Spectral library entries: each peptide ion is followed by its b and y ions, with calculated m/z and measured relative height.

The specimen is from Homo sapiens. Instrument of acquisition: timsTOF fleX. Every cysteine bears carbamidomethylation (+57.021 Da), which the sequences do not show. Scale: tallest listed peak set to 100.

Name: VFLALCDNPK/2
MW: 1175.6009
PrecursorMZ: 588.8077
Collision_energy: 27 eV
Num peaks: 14
247.144 23 b2
358.208 33 y3
360.228 65 b3
431.265 36 b4
473.235 27 y4
544.349 14 b5
633.266 45 y5
704.380 29 b6
746.350 66 y6
817.387 74 y7
819.407 6 b7
930.471 100 y8
933.450 18 b8
1077.540 12 y9

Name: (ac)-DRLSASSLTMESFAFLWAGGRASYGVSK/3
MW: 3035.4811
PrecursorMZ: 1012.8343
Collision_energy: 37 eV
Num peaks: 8
843.396 100 b15++
899.938 66 b16++
992.977 11 b17++
1028.496 100 b18++
1085.517 85 b20++
1226.602 66 y23++
1262.120 67 y24++
1685.784 47 b15

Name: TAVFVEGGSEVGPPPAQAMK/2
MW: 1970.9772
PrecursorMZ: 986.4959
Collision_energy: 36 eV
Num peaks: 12
278.153 85 y2
419.229 41 b4
518.297 86 b5
647.340 100 b6
704.361 67 b7
839.444 50 y8
896.466 66 y9
995.534 59 y10
1076.526 41 b11
1133.547 29 b12
1268.630 51 y13
1454.694 60 y15

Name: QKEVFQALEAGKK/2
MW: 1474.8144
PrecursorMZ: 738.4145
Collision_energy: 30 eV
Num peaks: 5
386.203 100 b3
532.309 87 y5
716.430 84 y7
831.436 50 b7
1219.668 14 y11

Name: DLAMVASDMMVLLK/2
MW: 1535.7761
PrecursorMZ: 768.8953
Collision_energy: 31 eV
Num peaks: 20
229.118 100 b2
300.155 58 b3
373.281 58 y3
431.196 90 b4
472.349 62 y4
530.264 70 b5
601.301 38 b6
603.390 18 y5
688.333 52 b7
734.430 37 y6
803.360 62 b8
849.457 29 y7
936.489 100 y8
1007.526 61 y9
1065.441 52 b10
1106.595 73 y10
1164.510 61 b11
1237.635 47 y11
1277.594 10 b12
1308.672 50 y12

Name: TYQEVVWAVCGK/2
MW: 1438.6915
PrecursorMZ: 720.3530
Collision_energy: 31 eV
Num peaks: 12
364.165 100 y3
463.233 56 y4
522.219 60 b4
534.270 88 y5
621.288 32 b5
720.350 47 y6
720.356 75 b6
819.418 33 y7
906.436 62 b7
1047.529 56 y9
1076.541 67 b9
1175.588 32 y10

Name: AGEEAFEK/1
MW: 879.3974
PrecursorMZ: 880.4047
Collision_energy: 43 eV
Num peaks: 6
423.224 98 y3
458.188 100 b5
605.257 68 b6
623.304 46 y5
734.299 34 b7
752.346 54 y6

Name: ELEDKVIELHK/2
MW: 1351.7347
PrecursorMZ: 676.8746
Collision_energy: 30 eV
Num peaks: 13
284.172 79 y2
397.256 86 y3
487.203 100 b4
526.298 79 y4
639.382 79 y5
714.367 81 b6
738.451 64 y6
827.451 64 b7
866.546 56 y7
956.494 64 b8
981.573 44 y8
1069.578 70 b9
1110.615 59 y9

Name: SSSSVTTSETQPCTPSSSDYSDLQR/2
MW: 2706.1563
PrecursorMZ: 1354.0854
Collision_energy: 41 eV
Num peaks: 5
983.443 62 y8
1095.480 50 b11
1254.560 47 y11
1355.607 100 y12
1453.611 62 b14

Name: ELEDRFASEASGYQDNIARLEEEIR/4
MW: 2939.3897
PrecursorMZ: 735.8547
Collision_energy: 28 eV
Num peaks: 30
395.690 3 b6++
417.246 33 y3
431.209 21 b7++
539.246 100 b9++
546.288 4 y4
564.822 25 y9++
574.765 41 b10++
618.281 29 b11++
621.844 34 y10++
643.305 36 b5
675.331 22 y5
679.357 40 y11++
728.323 21 b13++
743.386 81 y12++
790.373 24 b6
824.918 48 y13++
853.429 86 y14++
861.410 27 b7
896.945 65 y15++
932.463 32 y16++
948.442 13 b8
963.429 18 b17++
996.985 47 y17++
1040.501 13 y18++
1076.019 23 y19++
1077.485 12 b9
1148.522 16 b10
1149.553 13 y20++
1235.554 14 b11
1455.639 4 b13

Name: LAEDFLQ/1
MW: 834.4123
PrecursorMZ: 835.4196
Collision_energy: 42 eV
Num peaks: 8
260.160 47 y2
407.229 75 y3
429.198 55 b4
522.256 37 y4
576.266 45 b5
651.298 30 y5
689.350 100 b6
722.336 45 y6